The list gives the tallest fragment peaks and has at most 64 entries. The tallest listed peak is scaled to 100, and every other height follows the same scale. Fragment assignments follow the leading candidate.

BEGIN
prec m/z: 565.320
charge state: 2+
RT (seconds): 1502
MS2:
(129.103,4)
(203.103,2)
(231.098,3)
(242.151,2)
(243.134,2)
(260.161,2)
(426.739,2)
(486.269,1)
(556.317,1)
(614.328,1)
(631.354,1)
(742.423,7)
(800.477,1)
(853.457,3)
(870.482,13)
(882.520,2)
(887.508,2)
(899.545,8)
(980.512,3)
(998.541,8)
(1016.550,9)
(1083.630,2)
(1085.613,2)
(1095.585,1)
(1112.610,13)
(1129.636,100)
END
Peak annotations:
- 260.161: y2
- 800.477: y6
- 899.545: y7
- 231.098: b2
- 486.269: b4
- 614.328: b5
- 742.423: b6
- 870.482: b7
- 998.541: b8
- 242.151: y2-H2O
- 243.134: y2-NH3
- 882.520: y7-NH3
- 853.457: b7-NH3
- 426.739: b7-H2O++
- 203.103: a2
- 556.317: precursor-H2O++
- 1129.636: precursor
Candidate peptides:
* TEVRQKQQL	99%
Share of listed intensity explained: 81% | Backbone bonds with an ion: 7 of 8 | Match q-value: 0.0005 | Protein match: Epithelial-stromal interaction protein 1 (EPSTI1, Q96J88) | Organism: Homo sapiens | Neutral mass: 1128.625 Da | Stretches of unproven order: T1-E2

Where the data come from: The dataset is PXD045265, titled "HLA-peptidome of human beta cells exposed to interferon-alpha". Species sampled: Homo sapiens. Experimental condition: strain: ECN90 beta-cell line; material: pancreatic beta cells; treatment: interferon-alpha; fraction: odd HPLC fractions pool. No protease digestion was performed before the peptides were measured. The peptides were measured on Q Exactive HF.